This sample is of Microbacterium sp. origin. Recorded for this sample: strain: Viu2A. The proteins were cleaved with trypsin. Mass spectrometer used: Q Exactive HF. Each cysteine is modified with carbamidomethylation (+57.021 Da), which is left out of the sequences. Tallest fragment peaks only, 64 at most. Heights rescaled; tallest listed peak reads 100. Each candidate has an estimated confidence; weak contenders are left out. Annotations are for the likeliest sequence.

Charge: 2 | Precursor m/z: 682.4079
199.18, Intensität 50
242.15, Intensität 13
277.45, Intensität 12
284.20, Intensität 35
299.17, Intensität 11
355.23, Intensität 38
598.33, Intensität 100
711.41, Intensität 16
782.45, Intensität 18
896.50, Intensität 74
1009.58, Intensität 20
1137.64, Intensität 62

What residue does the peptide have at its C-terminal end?
It is arginine (R).

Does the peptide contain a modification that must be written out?
None to report.

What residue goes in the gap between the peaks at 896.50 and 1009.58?
The gap amounts to 113.08; the matching residue is leucine or isoleucine (L/I) at residue mass 113.08.

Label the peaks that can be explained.
598.33 y(6), 711.41 y(7) +L, 782.45 y(8) +A, 896.50 y(9) +N, 1009.58 y(10) +I, 1137.64 y(12) +GA, 284.20 b(3) +LIG, 355.23 b(4) +A, 199.18 a(2), 242.15 int(IGA), 299.17 int(AIN)

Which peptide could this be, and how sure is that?
1) LIGAINALPSAPAR, probability 0.99